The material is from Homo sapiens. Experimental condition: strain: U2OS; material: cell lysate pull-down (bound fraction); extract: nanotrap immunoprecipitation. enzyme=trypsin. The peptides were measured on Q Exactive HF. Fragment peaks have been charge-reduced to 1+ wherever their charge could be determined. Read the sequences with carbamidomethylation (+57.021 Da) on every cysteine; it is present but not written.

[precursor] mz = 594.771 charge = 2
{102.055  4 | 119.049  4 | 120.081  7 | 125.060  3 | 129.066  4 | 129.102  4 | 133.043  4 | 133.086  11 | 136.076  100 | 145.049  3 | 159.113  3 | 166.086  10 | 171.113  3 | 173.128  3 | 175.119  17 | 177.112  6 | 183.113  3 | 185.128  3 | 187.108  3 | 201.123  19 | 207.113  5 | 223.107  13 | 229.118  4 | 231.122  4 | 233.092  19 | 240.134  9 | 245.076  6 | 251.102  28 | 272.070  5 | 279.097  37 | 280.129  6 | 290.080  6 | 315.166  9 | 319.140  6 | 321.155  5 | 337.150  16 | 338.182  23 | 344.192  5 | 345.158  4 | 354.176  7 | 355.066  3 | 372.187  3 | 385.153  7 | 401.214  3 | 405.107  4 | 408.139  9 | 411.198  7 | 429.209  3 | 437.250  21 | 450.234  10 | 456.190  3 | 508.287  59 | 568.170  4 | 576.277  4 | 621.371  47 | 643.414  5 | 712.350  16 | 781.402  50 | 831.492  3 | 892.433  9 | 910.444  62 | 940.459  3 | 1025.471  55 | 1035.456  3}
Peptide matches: {"YDECLAVYR": "99%"}
Calculated monoisotopic mass: 1187.5281 Da | Share of listed intensity explained: 69% | Backbone bonds with an ion: 8 of 8 | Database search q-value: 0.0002 | Protein: Signal recognition particle subunit SRP72 (SRP72, O76094) | Measured neutral mass: 1187.527 Da | Residues the ladder does not order: none
Peak identities: 136.076: imm Y; 910.444: y(7); 508.287: y(4); 1025.471: y(8); 781.402: y(6); 621.371: y(5); 279.097: b(2); 251.102: a(2); 338.182: y(2); 437.250: y(3); 175.119: y(1); 892.433: y(7)-18; 408.139: b(3); 245.076: int. DE; 290.080: int. EC; 272.070: int. EC-18; 321.155: y(2)-17; 102.055: imm E; 133.043: imm C(cam); 405.107: int. DEC; 568.170: b(4); 345.158: int. CLA; 185.128: int. LA; 171.113: int. AV